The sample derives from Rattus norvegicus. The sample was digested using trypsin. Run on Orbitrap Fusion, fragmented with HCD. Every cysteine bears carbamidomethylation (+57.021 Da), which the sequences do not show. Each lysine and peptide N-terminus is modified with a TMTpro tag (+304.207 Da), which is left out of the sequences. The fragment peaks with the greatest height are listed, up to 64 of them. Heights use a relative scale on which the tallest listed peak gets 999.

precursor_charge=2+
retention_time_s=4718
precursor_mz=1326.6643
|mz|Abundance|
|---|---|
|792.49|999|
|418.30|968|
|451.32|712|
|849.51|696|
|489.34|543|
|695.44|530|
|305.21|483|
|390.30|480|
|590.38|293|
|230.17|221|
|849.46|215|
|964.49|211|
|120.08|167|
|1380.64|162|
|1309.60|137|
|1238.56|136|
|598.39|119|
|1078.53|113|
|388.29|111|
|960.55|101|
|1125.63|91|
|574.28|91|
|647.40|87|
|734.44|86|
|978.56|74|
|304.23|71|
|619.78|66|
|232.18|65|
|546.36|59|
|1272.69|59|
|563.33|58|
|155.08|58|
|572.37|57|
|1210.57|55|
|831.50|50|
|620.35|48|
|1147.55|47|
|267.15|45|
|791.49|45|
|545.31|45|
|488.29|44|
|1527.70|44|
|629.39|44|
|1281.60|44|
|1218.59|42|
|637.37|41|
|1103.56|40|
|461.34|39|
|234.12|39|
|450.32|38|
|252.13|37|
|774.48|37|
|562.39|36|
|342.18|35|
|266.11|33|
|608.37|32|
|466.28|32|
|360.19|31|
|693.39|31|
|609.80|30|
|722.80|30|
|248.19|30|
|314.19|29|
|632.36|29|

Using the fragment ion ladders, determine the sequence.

The precursor appears at m/z 1326.6643 with charge 2+; its neutral mass is 2651.314 Da.

The y-ion series, read from the C-terminus, with a start of 19.018 (water plus a proton):
y1 451.32: +432.30 = K(+304.21)
y2 598.39: +147.07 = F
y3 695.44: +97.05 = P
y4 792.49: +97.05 = P
y5 849.51: +57.02 = G
y6 978.56: +129.05 = E
y7 1125.63: +147.07 = F
y8 1272.69: +147.06 = F
Delta (MH+ - last y): 1379.63 = a gap that this step does not resolve

In the b series, reading runs from the N-terminus and begins at a proton (1.007):
b1 418.30: +417.29 = L/I with the terminal +304.21
b2 489.34: +71.04 = A
b3 590.38: +101.04 = T
b4 647.40: +57.02 = G
b5 734.44: +87.04 = S
b6 849.46: +115.02 = D
b7 964.49: +115.03 = D
b8 1078.53: +114.04 = N
b9 1238.56: +160.03 = C(+57.02)
b10 1309.60: +71.04 = A
b11 1380.64: +71.04 = A
b12 1527.70: +147.06 = F

Match: LATGSDDNCAAFFEGPPFK, calculated mass 2651.319 Da. The steps do not tell L from I, so the letters chosen there are not shown by the ladders.

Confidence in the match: confident, 99%
Fragment annotation: 120.08 (imm. F); 155.08 (int. GP); 252.13 (int. GPP); 305.21 (intact tag); 342.18 (int. PPF); 390.30 (a1); 418.30 (b1); 451.32 (y1); 461.34 (a2); 489.34 (b2); 562.39 (a3); 572.37 (b3-H2O); 590.38 (b3); 598.39 (y2); 629.39 (b4-H2O); 647.40 (b4); 695.44 (y3); 734.44 (b5); 774.48 (y4-H2O); 792.49 (y4); 849.46 (b6); 849.51 (y5); 960.55 (y6-H2O); 964.49 (b7); 978.56 (y6); 1078.53 (b8); 1125.63 (y7); 1210.57 (a9); 1238.56 (b9); 1272.69 (y8); 1281.60 (a10); 1309.60 (b10); 1380.64 (b11); 1527.70 (b12)